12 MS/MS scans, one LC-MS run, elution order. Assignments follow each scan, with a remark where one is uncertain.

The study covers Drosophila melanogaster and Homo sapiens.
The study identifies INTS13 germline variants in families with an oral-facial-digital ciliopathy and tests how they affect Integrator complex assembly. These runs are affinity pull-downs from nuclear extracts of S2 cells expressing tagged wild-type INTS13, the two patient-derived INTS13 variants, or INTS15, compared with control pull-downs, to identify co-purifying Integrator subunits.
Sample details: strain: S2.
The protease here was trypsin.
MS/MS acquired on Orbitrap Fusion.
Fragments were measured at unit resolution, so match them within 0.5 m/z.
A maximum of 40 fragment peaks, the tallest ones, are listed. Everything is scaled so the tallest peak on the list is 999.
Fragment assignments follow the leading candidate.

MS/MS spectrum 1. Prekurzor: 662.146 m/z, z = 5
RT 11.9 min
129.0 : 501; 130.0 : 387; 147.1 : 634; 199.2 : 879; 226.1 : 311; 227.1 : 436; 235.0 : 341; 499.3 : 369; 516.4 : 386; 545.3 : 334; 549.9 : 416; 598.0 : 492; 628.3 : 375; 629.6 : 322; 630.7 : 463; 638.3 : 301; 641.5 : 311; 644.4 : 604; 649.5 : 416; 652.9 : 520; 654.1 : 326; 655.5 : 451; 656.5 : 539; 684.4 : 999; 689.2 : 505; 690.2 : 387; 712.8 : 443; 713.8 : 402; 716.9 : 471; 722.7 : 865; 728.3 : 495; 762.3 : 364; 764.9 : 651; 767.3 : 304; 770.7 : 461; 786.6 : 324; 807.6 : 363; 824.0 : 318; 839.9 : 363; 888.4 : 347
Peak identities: none made
Rank 1: no peptide assigned

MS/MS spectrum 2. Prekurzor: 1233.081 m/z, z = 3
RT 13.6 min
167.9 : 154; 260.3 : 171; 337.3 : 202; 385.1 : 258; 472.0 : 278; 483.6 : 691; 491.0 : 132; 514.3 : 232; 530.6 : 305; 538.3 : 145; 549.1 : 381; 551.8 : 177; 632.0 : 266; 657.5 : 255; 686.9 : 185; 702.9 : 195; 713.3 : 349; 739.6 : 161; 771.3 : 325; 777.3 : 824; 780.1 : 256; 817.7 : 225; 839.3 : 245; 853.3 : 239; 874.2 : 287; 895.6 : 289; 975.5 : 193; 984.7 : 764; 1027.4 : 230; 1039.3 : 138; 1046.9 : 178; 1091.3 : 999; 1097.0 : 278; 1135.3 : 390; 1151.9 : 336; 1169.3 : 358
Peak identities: none made
Rank 1: unassigned

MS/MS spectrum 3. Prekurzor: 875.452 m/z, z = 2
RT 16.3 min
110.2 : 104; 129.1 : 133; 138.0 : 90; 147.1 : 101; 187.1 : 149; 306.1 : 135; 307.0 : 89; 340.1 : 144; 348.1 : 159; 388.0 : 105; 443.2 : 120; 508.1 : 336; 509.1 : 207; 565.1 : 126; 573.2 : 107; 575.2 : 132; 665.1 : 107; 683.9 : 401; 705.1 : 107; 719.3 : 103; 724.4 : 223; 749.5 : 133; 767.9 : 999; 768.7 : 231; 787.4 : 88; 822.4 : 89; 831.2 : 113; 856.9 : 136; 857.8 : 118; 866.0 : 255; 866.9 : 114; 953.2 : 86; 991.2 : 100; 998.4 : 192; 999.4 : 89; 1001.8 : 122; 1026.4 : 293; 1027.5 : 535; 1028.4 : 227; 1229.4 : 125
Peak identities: none made
Rank 1: no peptide assigned

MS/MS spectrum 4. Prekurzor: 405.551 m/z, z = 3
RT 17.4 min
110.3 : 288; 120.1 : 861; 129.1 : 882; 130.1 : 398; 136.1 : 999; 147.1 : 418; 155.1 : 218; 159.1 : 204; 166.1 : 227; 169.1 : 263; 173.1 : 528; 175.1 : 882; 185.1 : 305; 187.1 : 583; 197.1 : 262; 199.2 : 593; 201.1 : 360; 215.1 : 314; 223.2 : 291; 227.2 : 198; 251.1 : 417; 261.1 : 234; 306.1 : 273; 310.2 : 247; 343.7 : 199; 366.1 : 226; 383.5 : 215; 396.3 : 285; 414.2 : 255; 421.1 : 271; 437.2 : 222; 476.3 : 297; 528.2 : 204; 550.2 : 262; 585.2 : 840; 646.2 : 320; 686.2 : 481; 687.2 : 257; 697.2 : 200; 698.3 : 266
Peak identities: y1 (175.1), y6 (686.2), y6(2+) (343.7), b2 (201.1), b7-H2O (697.2), a2 (173.1), y6 13C (687.2)
Rank 1: AEAQEGELLVR (uncertain) or AELTLTC[Carbamidomethyl]LHR selected as M+1 (outside chance)

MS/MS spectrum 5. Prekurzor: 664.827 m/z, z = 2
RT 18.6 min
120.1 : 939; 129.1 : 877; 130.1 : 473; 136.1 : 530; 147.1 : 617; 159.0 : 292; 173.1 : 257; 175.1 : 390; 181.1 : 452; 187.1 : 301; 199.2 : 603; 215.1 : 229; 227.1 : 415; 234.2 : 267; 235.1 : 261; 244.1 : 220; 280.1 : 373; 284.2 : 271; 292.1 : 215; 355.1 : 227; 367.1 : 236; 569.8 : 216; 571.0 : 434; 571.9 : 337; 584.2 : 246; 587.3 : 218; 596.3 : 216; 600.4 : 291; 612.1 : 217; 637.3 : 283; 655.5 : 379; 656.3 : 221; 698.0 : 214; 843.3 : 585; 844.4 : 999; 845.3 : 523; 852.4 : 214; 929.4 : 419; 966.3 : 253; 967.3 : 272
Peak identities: none made
Rank 1: unknown

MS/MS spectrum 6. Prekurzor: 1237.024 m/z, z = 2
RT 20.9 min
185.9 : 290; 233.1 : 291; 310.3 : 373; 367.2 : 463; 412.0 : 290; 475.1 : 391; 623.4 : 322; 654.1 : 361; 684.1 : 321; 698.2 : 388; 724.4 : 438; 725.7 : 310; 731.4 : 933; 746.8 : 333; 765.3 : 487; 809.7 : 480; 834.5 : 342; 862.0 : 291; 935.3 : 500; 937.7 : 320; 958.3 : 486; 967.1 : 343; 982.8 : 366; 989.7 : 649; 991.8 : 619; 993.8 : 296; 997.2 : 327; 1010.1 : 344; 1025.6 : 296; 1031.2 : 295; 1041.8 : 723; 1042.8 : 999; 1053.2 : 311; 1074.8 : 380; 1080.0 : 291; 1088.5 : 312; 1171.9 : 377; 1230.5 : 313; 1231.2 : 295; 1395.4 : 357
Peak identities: none made
Rank 1: unidentified

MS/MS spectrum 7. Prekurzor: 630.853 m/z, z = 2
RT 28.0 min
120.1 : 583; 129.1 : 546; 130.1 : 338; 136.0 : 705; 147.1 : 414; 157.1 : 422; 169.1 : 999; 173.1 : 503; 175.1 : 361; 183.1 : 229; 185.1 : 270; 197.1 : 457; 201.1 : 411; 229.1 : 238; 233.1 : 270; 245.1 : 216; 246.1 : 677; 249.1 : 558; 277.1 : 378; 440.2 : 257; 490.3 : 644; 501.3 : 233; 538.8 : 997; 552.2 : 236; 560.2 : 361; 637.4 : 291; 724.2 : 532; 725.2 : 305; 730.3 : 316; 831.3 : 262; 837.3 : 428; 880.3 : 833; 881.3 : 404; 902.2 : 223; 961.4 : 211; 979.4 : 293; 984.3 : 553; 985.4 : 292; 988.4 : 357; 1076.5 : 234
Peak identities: y1 (147.1), y2 (246.1), y4 (490.3), y5 (637.4), y7 (880.3), y8 (979.4), y9 (1076.5), y9(2+) (538.8), b2 (185.1), y1-H2O (129.1), y2-NH3 (229.1), y8-H2O (961.4), a2 (157.1), F immonium (120.1), y7 13C (881.3)
Rank 1: ALPVNEFPFVK (secure)
Order not shown by the fragments: A1-L2, N5-E6, P8-F9

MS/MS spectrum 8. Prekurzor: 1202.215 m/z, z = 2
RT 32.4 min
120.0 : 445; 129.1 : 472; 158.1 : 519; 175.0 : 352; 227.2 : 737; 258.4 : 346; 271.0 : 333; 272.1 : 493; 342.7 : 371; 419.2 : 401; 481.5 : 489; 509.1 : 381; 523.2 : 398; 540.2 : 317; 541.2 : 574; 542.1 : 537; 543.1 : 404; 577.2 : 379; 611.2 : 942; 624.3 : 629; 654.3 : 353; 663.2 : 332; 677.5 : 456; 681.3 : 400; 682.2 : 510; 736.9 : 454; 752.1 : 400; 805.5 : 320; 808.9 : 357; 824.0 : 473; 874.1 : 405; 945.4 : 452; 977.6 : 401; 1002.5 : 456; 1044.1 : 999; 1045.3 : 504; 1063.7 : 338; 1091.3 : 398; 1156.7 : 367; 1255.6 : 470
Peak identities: none made
Rank 1: unidentified

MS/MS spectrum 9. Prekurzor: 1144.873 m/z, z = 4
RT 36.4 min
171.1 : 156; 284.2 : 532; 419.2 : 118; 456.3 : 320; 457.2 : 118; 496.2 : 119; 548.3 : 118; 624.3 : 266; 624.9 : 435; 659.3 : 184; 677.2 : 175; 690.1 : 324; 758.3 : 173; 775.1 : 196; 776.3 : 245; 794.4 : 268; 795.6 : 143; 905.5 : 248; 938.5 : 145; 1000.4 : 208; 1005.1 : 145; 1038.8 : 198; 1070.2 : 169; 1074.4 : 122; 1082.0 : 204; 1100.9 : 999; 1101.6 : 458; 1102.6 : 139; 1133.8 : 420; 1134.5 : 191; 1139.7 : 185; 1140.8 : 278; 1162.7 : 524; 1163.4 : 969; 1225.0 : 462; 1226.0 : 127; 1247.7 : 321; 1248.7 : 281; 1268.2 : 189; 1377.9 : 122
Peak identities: none made
Rank 1: no confident match

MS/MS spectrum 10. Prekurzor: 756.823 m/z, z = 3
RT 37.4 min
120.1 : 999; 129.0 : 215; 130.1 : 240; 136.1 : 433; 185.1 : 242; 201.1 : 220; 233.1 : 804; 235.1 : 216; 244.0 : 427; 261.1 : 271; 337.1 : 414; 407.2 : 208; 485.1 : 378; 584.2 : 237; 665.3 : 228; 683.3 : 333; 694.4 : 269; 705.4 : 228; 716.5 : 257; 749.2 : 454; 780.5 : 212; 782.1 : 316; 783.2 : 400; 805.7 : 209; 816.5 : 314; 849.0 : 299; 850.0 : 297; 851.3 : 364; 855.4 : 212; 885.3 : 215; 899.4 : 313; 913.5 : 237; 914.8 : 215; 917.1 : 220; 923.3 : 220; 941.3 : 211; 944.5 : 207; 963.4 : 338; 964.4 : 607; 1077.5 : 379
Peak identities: none made
Rank 1: not identified

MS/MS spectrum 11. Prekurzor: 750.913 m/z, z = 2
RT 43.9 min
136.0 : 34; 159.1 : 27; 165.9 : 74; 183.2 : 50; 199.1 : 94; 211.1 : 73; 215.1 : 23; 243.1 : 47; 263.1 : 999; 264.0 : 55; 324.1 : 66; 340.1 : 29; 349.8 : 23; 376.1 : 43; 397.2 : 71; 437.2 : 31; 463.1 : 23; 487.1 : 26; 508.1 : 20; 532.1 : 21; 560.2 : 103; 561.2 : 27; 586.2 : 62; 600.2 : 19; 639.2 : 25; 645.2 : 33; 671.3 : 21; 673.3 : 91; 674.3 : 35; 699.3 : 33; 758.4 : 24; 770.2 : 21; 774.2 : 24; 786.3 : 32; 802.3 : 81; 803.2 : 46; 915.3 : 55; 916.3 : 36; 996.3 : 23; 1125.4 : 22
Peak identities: none made
Rank 1: no peptide assigned

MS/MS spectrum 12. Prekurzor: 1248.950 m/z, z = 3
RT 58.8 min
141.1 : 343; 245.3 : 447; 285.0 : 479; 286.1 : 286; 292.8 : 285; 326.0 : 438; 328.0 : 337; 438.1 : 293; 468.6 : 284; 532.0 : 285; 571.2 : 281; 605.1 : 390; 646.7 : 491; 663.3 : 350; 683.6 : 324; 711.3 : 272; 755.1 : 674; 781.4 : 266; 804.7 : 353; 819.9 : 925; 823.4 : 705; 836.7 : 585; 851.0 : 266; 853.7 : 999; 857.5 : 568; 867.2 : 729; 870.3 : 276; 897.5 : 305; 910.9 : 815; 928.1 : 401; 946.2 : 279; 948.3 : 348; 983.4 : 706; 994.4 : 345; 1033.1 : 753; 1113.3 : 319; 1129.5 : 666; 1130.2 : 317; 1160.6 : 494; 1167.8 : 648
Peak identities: none made
Rank 1: no peptide assigned